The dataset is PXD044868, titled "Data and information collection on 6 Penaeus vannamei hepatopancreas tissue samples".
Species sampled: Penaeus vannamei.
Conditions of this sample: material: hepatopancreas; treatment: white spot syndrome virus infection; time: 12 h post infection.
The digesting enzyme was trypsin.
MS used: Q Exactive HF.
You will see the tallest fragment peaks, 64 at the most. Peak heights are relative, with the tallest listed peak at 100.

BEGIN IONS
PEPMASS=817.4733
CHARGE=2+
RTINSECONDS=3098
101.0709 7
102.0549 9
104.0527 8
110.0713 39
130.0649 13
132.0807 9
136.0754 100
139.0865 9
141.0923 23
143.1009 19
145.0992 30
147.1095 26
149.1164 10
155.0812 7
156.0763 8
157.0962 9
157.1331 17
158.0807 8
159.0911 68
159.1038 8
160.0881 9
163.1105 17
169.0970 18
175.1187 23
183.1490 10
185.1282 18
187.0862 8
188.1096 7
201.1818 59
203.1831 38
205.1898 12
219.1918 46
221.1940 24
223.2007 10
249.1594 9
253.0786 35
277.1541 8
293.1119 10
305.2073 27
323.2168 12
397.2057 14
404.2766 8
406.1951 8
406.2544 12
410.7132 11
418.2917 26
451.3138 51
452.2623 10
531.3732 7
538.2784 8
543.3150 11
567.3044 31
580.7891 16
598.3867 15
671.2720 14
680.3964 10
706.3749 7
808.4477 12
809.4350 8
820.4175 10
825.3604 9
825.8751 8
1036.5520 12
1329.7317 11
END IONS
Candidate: [iTRAQ8plex]-FDLQLDFK[iTRAQ8plex] (90%)
Theoretical neutral mass: 1632.9337 Da | Share of listed intensity explained: 12% | From protein: Laminin subunit alpha (C7M84_002668, A0A423TQC0) | Position in protein: 2729-2736 | Organism: Penaeus vannamei | Measured neutral mass: 1632.932 Da | Residues the ladder does not order: F1-D2, L5-D6
Marked peaks:
- immonium Q, 101.07
- y1, 451.31
- b2, 567.30
- y2, 598.39
- b3, 680.40
- b4, 808.45
- b6, 1036.55